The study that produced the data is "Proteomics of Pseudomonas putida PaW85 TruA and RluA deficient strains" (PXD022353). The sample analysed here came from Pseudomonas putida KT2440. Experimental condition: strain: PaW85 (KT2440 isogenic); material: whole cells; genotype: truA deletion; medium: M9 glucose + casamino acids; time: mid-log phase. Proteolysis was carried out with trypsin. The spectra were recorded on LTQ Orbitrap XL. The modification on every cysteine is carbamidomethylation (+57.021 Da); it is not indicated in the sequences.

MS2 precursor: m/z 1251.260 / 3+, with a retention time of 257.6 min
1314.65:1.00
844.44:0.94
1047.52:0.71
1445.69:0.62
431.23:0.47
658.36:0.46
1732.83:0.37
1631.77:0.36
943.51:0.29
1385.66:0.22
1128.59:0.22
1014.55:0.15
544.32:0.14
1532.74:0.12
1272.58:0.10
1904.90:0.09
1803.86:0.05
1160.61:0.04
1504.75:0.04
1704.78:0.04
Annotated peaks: 431.23 (y4) | 544.32 (y5 +L) | 658.36 (y6 +N) | 844.44 (y7 +W) | 943.51 (y8 +V) | 1014.55 (y9 +A) | 1128.59 (y10 +N) | 1314.65 (y12 +GE) | 1445.69 (y13 +M) | 1631.77 (y14 +W) | 1732.83 (y15 +T) | 1803.86 (y16 +A) | 1904.90 (y17 +T) | 1272.58 (b11) | 1385.66 (b12 +L) | 1532.74 (b13 +F) | 1704.78 (b15 +GD)
Candidates, best first:
1. IVDPEDRNTTMLFGDAATATWMGENAVWNLGQAR via the M+1 peak (probable)
Molecular formula: C162H248N46O53S2; Monoisotopic mass: 3749.7566 Da; Matched intensity: 88%